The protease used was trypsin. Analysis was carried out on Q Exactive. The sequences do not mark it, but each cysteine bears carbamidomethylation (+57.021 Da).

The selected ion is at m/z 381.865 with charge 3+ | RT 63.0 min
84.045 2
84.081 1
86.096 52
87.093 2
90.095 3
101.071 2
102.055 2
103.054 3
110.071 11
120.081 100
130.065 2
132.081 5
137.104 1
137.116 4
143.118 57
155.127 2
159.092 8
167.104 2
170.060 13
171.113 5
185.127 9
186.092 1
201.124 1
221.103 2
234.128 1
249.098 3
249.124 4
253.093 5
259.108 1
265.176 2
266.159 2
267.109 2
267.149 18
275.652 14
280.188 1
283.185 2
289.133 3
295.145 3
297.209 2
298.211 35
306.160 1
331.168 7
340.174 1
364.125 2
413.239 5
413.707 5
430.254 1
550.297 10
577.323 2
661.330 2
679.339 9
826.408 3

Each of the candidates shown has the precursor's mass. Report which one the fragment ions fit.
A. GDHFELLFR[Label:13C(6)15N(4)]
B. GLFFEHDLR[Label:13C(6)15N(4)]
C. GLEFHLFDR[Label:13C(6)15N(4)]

(B)
Tally of matched b and y ions: 1 for A, 10 for B and 2 for C.

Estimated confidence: 99%
Labelled peaks:
84.045 → imm. E-18
86.096 → imm. L/I
102.055 → imm. E
110.071 → imm. H
120.081 → imm. F
143.118 → a2
171.113 → b2
185.127 → y1
249.098 → int EH-18
253.093 → int HD
267.109 → int EH
267.149 → int FF-28
275.652 → y4^2+
295.145 → int FF
298.211 → y2
331.168 → y5-18^2+
340.174 → y5^2+
413.239 → y3
413.707 → y6^2+
550.297 → y4
661.330 → y5-18
679.339 → y5
826.408 → y6